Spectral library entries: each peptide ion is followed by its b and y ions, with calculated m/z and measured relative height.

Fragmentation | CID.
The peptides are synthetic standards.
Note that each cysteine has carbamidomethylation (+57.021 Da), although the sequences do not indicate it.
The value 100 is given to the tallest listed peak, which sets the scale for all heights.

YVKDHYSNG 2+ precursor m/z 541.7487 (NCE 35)
-----
820.36 | 100 [y7]
504.23 | 56 [b8++]
806.38 | 41 [b6]
643.32 | 38 [b5]
410.68 | 21 [y7++]
440.18 | 20 [y4]
893.42 | 17 [b7]
447.21 | 15 [b7++]
692.26 | 15 [y6]
460.22 | 13 [y8++]
263.14 | 11 [b2]
506.26 | 10 [b4]
403.70 | 8 [b6++]
277.11 | 7 [y3]
190.08 | 6 [y2]
577.24 | 4 [y5]
391.23 | 3 [b3]
919.43 | 3 [y8]
322.16 | 1 [b5++]
-----

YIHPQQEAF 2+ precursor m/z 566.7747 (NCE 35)
-----
484.24 | 100 [b8++]
967.46 | 28 [b8]
485.24 | 17 [y8++]
511.27 | 15 [b4]
494.22 | 12 [y4]
384.20 | 9 [b6++]
166.09 | 8 [y1]
767.38 | 8 [b6]
237.12 | 7 [y2]
896.43 | 7 [b7]
969.48 | 7 [y8]
366.17 | 6 [y3]
414.21 | 6 [b3]
448.72 | 6 [b7++]
277.15 | 3 [b2]
719.34 | 3 [y6]
320.17 | 2 [b5++]
428.70 | 2 [y7++]
639.32 | 2 [b5]
856.39 | 2 [y7]
622.28 | 1 [y5]
-----

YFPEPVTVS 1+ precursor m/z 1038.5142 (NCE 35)
-----
728.38 | 100 [y7]
933.47 | 91 [b8]
502.29 | 42 [y5]
733.36 | 21 [b6]
834.40 | 20 [b7]
537.23 | 4 [b4]
875.45 | 3 [y8]
405.23 | 1 [y4]
-----

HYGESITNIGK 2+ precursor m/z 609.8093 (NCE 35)
-----
918.49 | 100 [y9]
301.13 | 48 [b2]
1081.55 | 37 [y10]
1015.48 | 16 [b9]
732.43 | 15 [y7]
902.40 | 11 [b8]
532.31 | 10 [y5]
487.19 | 9 [b4]
687.31 | 7 [b6]
861.47 | 7 [y8]
204.13 | 6 [y2]
1072.51 | 6 [b10]
317.22 | 4 [y3]
431.26 | 4 [y4]
574.23 | 4 [b5]
645.39 | 4 [y6]
788.36 | 4 [b7]
358.15 | 2 [b3]
541.28 | 2 [y10++]
459.75 | 1 [y9++]
-----

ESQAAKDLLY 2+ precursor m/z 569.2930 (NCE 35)
-----
956.50 | 100 [b9]
478.76 | 72 [b9++]
182.08 | 49 [y1]
843.42 | 34 [b8]
651.37 | 24 [y5]
487.21 | 22 [b5]
722.41 | 21 [y6]
295.17 | 18 [y2]
793.45 | 15 [y7]
461.26 | 14 [y8++]
416.18 | 6 [b4]
422.21 | 6 [b8++]
523.28 | 5 [y4]
615.31 | 5 [b6]
921.50 | 5 [y8]
345.14 | 4 [b3]
730.34 | 3 [b7]
326.19 | 2 [y5++]
408.25 | 2 [y3]
504.77 | 2 [y9++]
217.08 | 1 [b2]
-----

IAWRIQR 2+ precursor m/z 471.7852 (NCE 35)
-----
768.45 | 100 [b6]
416.26 | 58 [y3]
175.12 | 56 [y1]
371.21 | 33 [b3]
379.72 | 33 [y5++]
527.31 | 26 [b4]
415.24 | 23 [y6++]
185.13 | 18 [b2]
640.39 | 16 [b5]
303.18 | 14 [y2]
286.68 | 9 [y4++]
758.44 | 7 [y5]
572.36 | 3 [y4]
384.73 | 2 [b6++]
829.48 | 2 [y6]
-----

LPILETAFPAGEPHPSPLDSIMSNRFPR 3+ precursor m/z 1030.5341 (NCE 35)
-----
1103.05 | 100 [y20++]
1176.58 | 44 [y21++]
925.97 | 34 [y16++]
1212.10 | 23 [y22++]
1262.62 | 21 [y23++]
1327.15 | 20 [y24++]
808.91 | 16 [y14++]
1019.00 | 13 [y18++]
1157.59 | 12 [b22++]
1383.69 | 12 [y25++]
1092.07 | 11 [b21++]
885.51 | 10 [b8]
1440.23 | 8 [y26++]
1054.52 | 7 [y19++]
1107.57 | 7 [y9]
554.29 | 6 [y9++]
982.56 | 6 [b9]
738.44 | 5 [b7]
990.49 | 5 [y17++]
1473.77 | 5 [b14]
1053.60 | 4 [b10]
566.35 | 3 [b5]
667.40 | 3 [b6]
716.87 | 3 [y12++]
760.39 | 3 [y13++]
907.46 | 3 [y7]
1239.66 | 3 [b12]
324.23 | 2 [b3]
437.31 | 2 [b4]
454.23 | 2 [y7++]
510.77 | 2 [y8++]
611.80 | 2 [y10++]
785.92 | 2 [b15++]
829.43 | 2 [b16++]
877.44 | 2 [y15++]
877.96 | 2 [b17++]
934.50 | 2 [b18++]
1110.62 | 2 [b11]
1222.60 | 2 [y10]
1336.71 | 2 [b13]
1409.72 | 2 [b26++]
419.24 | 1 [y3]
737.39 | 1 [b14++]
1201.11 | 1 [b23++]
1258.13 | 1 [b24++]
1335.68 | 1 [y11]
1983.02 | 1 [b19]
-----

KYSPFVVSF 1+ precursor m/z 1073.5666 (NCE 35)
-----
821.46 | 100 [b7]
722.39 | 42 [b6]
695.38 | 38 [y6]
908.49 | 37 [b8]
782.41 | 11 [y7]
623.32 | 7 [b5]
379.20 | 4 [b3]
945.47 | 3 [y8]
476.25 | 1 [b4]
-----

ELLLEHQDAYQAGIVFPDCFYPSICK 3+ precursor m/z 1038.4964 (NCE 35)
-----
1286.55 | 100 [y10]
840.93 | 66 [b15++]
1255.59 | 62 [b21++]
1433.62 | 55 [y11]
791.40 | 49 [b14++]
604.31 | 43 [y5]
914.44 | 43 [y7]
735.40 | 41 [b6]
643.78 | 34 [y10++]
717.32 | 34 [y11++]
951.45 | 25 [y16++]
767.38 | 21 [y6]
962.99 | 17 [b17++]
1532.69 | 15 [y12]
1020.51 | 13 [b18++]
1680.86 | 13 [b15]
1340.65 | 10 [b11]
978.49 | 9 [b8]
1174.06 | 9 [b20++]
706.35 | 8 [b12++]
1189.50 | 8 [y9]
1190.04 | 8 [y20++]
1212.59 | 8 [b10]
1581.79 | 7 [b14]
1827.93 | 7 [b16]
1100.52 | 6 [b19++]
1404.17 | 6 [b24++]
1468.71 | 6 [b13]
606.80 | 5 [b10++]
670.83 | 5 [b11++]
766.85 | 5 [y12++]
823.39 | 5 [y13++]
887.42 | 5 [y15++]
1074.47 | 5 [y8]
1323.09 | 5 [y22++]
1411.69 | 5 [b12]
851.90 | 4 [y14++]
863.46 | 4 [b7]
1049.53 | 4 [b9]
1347.63 | 4 [b23++]
307.14 | 3 [y2]
598.34 | 3 [b5]
1068.50 | 3 [y18++]
1126.01 | 3 [y19++]
1258.57 | 3 [y21++]
1379.64 | 3 [y23++]
420.23 | 2 [y3]
469.30 | 2 [b4]
1484.19 | 2 [b25++]
1492.72 | 2 [y25++]
457.73 | 1 [y7++]
489.75 | 1 [b8++]
507.26 | 1 [y4]
525.27 | 1 [b9++]
537.74 | 1 [y8++]
595.25 | 1 [y9++]
1702.80 | 1 [y14]
-----

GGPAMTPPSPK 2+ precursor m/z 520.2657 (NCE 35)
-----
626.35 | 100 [y6]
463.24 | 88 [y9++]
414.18 | 74 [b5]
757.39 | 45 [y7]
796.37 | 18 [b9]
283.14 | 17 [b4]
244.17 | 14 [y2]
414.72 | 11 [y8++]
525.30 | 9 [y5]
428.25 | 8 [y4]
331.20 | 6 [y3]
379.20 | 6 [y7++]
212.10 | 5 [b3]
491.75 | 5 [y10++]
828.43 | 5 [y8]
515.23 | 3 [b6]
709.33 | 2 [b8]
893.42 | 2 [b10]
-----